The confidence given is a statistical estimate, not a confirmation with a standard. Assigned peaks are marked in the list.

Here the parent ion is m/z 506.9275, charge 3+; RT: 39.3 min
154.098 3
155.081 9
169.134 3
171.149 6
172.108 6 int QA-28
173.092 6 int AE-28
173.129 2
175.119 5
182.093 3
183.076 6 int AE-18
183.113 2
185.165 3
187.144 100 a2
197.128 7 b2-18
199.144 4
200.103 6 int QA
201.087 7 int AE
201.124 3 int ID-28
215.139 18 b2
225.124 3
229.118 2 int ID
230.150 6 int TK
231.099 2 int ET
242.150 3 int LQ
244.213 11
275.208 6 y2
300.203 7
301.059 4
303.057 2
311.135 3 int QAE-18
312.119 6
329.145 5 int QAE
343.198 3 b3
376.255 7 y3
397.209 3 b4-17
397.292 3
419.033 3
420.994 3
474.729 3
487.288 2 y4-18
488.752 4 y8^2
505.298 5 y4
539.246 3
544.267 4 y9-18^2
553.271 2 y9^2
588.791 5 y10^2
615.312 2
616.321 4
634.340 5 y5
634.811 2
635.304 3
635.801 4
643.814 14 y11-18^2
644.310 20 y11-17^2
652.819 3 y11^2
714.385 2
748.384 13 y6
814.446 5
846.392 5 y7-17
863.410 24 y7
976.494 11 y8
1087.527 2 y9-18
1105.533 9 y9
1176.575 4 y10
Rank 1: TLQAEIDNEETKK (very strong)
Mods: none
Molecular formula: C63H107N17O26
Calculated monoisotopic mass: 1517.7573 Da
Precursor error: +2.2 ppm
Matched intensity: 75%
Protein match: Calponin-homology (CH) domain-containing protein (EHI_154330, C4M596)
Residues: 481-493
Organism: Entamoeba histolytica
Neutral mass: 1517.761 Da

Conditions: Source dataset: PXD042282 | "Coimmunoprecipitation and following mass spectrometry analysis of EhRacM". Organism of origin: Entamoeba histolytica HM-1:IMSS. DSP crosslinking, anti-HA agarose immunoprecipitation, HA-peptide elution; SP3 cleanup, reduction/alkylation, on-bead trypsin digestion; nanoLC C18 reverse-phase, Orbitrap Fusion Lumos DDA with HCD; Mascot/Scaffold search. Sample details: strain: HM-1:IMSS; material: trophozoites; genotype: HA-EhRacM overexpression; treatment: DSP crosslinking; medium: BIS medium; extract: anti-HA co-immunoprecipitation eluate. Digestion was done with trypsin. What were the spectra measured on? Orbitrap Fusion Lumos.